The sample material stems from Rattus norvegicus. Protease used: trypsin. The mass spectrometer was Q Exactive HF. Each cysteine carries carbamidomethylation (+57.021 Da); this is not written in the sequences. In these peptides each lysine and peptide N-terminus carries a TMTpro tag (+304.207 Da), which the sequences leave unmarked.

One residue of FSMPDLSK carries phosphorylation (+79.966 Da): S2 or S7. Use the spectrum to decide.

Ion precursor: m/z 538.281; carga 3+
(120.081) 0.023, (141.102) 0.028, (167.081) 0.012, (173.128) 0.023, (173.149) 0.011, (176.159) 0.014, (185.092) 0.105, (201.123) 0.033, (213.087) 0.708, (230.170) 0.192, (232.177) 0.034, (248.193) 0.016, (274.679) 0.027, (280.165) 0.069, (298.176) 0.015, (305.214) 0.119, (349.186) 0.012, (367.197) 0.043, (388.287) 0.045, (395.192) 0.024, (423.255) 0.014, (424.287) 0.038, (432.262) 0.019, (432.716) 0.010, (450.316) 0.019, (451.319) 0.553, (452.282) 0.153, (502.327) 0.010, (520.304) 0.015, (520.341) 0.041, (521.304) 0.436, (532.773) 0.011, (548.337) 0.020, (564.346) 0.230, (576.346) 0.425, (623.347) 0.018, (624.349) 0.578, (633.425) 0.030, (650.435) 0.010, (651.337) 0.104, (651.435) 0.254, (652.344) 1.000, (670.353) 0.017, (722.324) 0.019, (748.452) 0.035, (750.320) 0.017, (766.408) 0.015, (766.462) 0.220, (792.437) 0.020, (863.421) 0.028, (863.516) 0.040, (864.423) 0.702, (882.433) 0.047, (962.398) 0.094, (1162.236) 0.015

site: S2 | peptide: FS[Phospho]MPDLSK. Localization to S2 is in line with y3 at 651.435, y4 at 766.462 and b5 at 962.398; localization to S7 is not.

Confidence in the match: 99%
Explained peaks: 652.344 b3-H3PO4; 213.087 internal PD; 864.423 b5-H3PO4; 451.319 y1; 521.304 b2-H3PO4; 651.435 y3; 766.462 y4; 452.282 b1; 305.214 whole tag; 185.092 internal PD-CO; 962.398 b5; 520.341 y2-H2O; 863.516 y5; 424.287 a1; 748.452 y4-H2O; 201.123 internal LS; 633.425 y3-H2O; 120.081 immonium F; 173.128 internal LS-CO; 722.324 a3; 432.262 y5(2+); 750.320 b3; 423.255 y5-H2O(2+)